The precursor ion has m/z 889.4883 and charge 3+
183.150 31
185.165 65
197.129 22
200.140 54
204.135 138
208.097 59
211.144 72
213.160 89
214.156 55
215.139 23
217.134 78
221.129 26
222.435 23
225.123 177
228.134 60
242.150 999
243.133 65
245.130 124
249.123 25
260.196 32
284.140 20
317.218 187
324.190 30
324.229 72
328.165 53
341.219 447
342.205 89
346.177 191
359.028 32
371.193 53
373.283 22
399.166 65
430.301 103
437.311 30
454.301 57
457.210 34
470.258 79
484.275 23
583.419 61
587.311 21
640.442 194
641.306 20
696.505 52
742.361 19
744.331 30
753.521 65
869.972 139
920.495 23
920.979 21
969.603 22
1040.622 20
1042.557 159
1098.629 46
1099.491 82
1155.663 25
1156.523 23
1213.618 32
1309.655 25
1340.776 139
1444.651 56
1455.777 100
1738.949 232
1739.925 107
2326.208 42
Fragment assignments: 204.135 [y1 +K(+57.02)], 317.218 [y2 +I], 430.301 [y3 +L], 640.442 [y5 +PI], 753.521 [y6 +L], 969.603 [y8 +TD], 1040.622 [y9 +A], 1155.663 [y10 +D], 1340.776 [y12 +GK], 1738.949 [y15 +PWD], 869.972 [y15^2], 920.495 [y16^2 +T], 1042.557 [y18^2 +PF], 2326.208 [y20 +LE], 242.150 [b2 +LQ], 341.219 [b3 +V], 454.301 [b4 +L], 225.123 [b2-17], 324.190 [b3-17], 1309.655 [b11-17], 214.156 [a2], 183.150 [int(LP-28)], 185.165 [int(VL-28)], 200.140 [int(QV-28)], 211.144 [int(LP)], 213.160 [int(VL)], 215.139 [int(LE-28)], 217.134 [int(PF-28)], 221.129 [int(FT-28)], 228.134 [int(QV)], 243.133 [int(LE)], 245.130 [int(PF)], 249.123 [int(FT)], 284.140 [int(PW)], 324.229 [int(LPI)], 328.165 [int(PFT-18)], 342.205 [int(VLE)], 346.177 [int(PFT)], 399.166 [int(PWD)], 437.311 [int(LPIL)], 470.258 [int(QVLE)], 744.331 [int(PFTPWD)]
Likeliest peptide: LQVLEPFTPWDGKDATDLPILIK(+57.02) (75%); else anything else (25%)
Measured neutral mass: 2665.443 Da

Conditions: The biological material was derived from Verticillium dahliae JR2. Enzyme: trypsin. Note that the instrument was Q Exactive HF. The peak lists were processed by MaxQuant, which moves fragments of known charge to their 1+ m/z.